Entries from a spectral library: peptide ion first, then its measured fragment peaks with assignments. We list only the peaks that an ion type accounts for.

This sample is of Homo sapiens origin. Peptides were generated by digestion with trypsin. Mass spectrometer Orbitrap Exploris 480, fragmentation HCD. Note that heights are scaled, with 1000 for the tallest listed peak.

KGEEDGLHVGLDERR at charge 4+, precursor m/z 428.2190
mz 166.11 intens 106 (y2++)
mz 175.12 intens 320 (y1)
mz 221.63 intens 52 (y3-H2O++)
mz 230.63 intens 1000 (y3++)
mz 327.84 intens 113 (y8+++)
mz 373.20 intens 198 (y6++)
mz 422.73 intens 324 (y7++)
mz 491.27 intens 297 (y8++)
mz 576.31 intens 151 (y10++)
mz 689.84 intens 81 (y12-NH3++)
mz 698.35 intens 96 (y12++)
mz 728.37 intens 67 (y6-NH3)
mz 729.33 intens 78 (b7)
Reliability: 99%

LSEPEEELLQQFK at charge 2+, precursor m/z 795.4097
mz 120.08 intens 231 (Imm-F)
mz 129.10 intens 218 (y1-H2O)
mz 130.09 intens 85 (y1-NH3)
mz 147.11 intens 185 (y1)
mz 173.13 intens 174 (a2)
mz 183.11 intens 403 (b2-H2O)
mz 189.09 intens 53 (int SE-CO)
mz 199.07 intens 137 (int SE-H2O)
mz 199.11 intens 238 (int EP-CO)
mz 201.12 intens 207 (b2)
mz 209.09 intens 63 (int EP-H2O)
mz 217.08 intens 64 (int SE)
mz 227.10 intens 370 (int EP)
mz 241.08 intens 73 (int EE-H2O)
mz 259.09 intens 108 (int EE)
mz 294.18 intens 191 (y2)
mz 312.16 intens 262 (b3-H2O)
mz 338.14 intens 54 (int EPE-H2O)
mz 356.15 intens 182 (int EPE)
mz 405.21 intens 101 (y3-NH3)
mz 422.24 intens 170 (y3)
mz 485.19 intens 183 (int EPEE)
mz 532.29 intens 102 (y4-H2O)
mz 533.27 intens 168 (y4-NH3)
mz 550.30 intens 294 (y4)
mz 598.27 intens 164 (int PEEEL)
mz 621.82 intens 92 (y10-H2O++)
mz 630.83 intens 811 (y10++)
mz 663.38 intens 383 (y5)
mz 711.35 intens 114 (int PEEELL)
mz 776.47 intens 314 (y6)
mz 905.51 intens 310 (y7)
mz 1016.54 intens 74 (y8-H2O)
mz 1034.55 intens 507 (y8)
mz 1145.58 intens 68 (y9-H2O)
mz 1163.59 intens 330 (y9)
mz 1243.62 intens 67 (y10-NH3)
mz 1260.65 intens 1000 (y10)
mz 1389.69 intens 68 (y11)
mz 1476.72 intens 86 (y12)
Reliability: 99%

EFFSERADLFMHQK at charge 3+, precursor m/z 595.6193
mz 120.08 intens 1000 (Imm-F)
mz 129.10 intens 194 (y1-H2O)
mz 130.09 intens 45 (y1-NH3)
mz 147.11 intens 58 (y1)
mz 249.12 intens 291 (a2)
mz 257.16 intens 96 (y2-H2O)
mz 258.14 intens 107 (y2-NH3)
mz 259.11 intens 40 (b2-H2O)
mz 266.12 intens 63 (int HQ)
mz 275.17 intens 86 (y2)
mz 277.12 intens 50 (b2)
mz 412.23 intens 123 (y3)
mz 543.27 intens 89 (y4)
mz 637.82 intens 40 (y10++)
mz 672.34 intens 47 (y11-H2O++)
mz 672.82 intens 70 (y11-NH3++)
mz 681.33 intens 289 (y11++)
mz 690.34 intens 74 (y5)
mz 746.36 intens 67 (y12-NH3++)
mz 754.87 intens 191 (y12++)
mz 819.41 intens 68 (y13-H2O++)
mz 964.41 intens 142 (b8-H2O)
mz 1077.51 intens 37 (b9-H2O)
Reliability: 99%

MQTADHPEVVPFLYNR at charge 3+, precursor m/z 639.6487
mz 120.08 intens 315 (Imm-F)
mz 136.08 intens 170 (Imm-Y)
mz 175.12 intens 207 (y1)
mz 197.13 intens 60 (int VP)
mz 217.13 intens 104 (int PF-CO)
mz 227.10 intens 88 (int PE)
mz 243.08 intens 98 (b2-NH3)
mz 245.13 intens 92 (int PF)
mz 260.11 intens 172 (b2)
mz 326.17 intens 103 (int PEV)
mz 344.20 intens 67 (int VPF)
mz 405.22 intens 157 (y6++)
mz 425.18 intens 126 (int TADH)
mz 452.22 intens 120 (y3)
mz 565.31 intens 205 (y4)
mz 684.27 intens 72 (b6)
mz 712.38 intens 189 (y5)
mz 792.40 intens 64 (y6-NH3)
mz 809.43 intens 1000 (y6)
mz 829.42 intens 173 (y14++)
mz 884.94 intens 102 (y15-NH3++)
mz 908.50 intens 131 (y7)
mz 981.44 intens 65 (a9)
mz 1007.57 intens 92 (y8)
mz 1009.44 intens 134 (b9)
mz 1108.51 intens 73 (b10)
mz 1136.62 intens 74 (y9)
mz 1233.66 intens 638 (y10)
Reliability: 99%